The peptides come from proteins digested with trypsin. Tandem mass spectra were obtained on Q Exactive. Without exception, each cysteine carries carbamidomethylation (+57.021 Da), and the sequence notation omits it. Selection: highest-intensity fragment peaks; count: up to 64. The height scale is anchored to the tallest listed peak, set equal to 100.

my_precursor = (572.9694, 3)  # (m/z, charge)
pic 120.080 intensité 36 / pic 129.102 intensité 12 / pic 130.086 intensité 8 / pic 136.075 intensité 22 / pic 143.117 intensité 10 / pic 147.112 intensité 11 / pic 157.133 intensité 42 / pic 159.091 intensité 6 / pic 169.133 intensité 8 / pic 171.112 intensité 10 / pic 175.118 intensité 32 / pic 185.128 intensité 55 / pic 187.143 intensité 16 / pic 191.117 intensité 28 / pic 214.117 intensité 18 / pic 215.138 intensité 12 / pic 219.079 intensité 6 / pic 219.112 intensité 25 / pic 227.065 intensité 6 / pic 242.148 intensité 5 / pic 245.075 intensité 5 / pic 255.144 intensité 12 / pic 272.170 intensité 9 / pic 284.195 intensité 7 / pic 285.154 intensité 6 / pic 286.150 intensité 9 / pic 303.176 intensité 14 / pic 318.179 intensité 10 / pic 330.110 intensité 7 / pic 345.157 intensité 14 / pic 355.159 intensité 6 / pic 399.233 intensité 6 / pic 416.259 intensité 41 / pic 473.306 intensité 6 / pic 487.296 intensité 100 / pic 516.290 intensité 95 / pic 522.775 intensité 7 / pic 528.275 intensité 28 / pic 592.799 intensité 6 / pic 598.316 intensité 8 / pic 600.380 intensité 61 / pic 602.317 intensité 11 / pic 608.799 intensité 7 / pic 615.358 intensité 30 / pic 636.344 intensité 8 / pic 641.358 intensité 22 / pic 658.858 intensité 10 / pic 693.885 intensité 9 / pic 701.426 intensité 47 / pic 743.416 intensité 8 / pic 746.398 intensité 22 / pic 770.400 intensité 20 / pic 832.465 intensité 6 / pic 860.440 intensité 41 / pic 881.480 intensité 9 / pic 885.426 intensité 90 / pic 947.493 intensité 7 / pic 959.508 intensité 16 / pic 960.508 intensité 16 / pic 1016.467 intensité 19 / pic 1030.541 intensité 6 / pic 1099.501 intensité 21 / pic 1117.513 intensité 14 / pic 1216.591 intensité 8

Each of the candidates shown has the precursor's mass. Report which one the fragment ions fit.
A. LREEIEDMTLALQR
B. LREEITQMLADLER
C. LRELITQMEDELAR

Best fit: A
Matched b and y ions: 15 for A, 4 for B and 2 for C.

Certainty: 0.99
Assignments:
| m/z | ion |
|---|---|
| 487.296 | y4 |
| 885.426 | b7 |
| 600.380 | y5 |
| 185.128 | internal-LA |
| 701.426 | y6 |
| 157.133 | internal-LA-CO |
| 416.259 | y3 |
| 175.118 | y1 |
| 191.117 | b3-H2O²⁺ |
| 528.275 | b4 |
| 641.358 | b5 |
| 1099.501 | b9-H2O |
| 770.400 | b6 |
| 1016.467 | b8 |
| 187.143 | internal-TL-CO |
| 303.176 | y2 |
| 1117.513 | b9 |
| 215.138 | internal-TL |
| 286.150 | y2-NH3 |
| 947.493 | y8 |
| 399.233 | b3 |
| 832.465 | y7 |
| 227.065 | internal-ED-H2O |
| 245.075 | internal-ED |
| 242.148 | internal-LQ |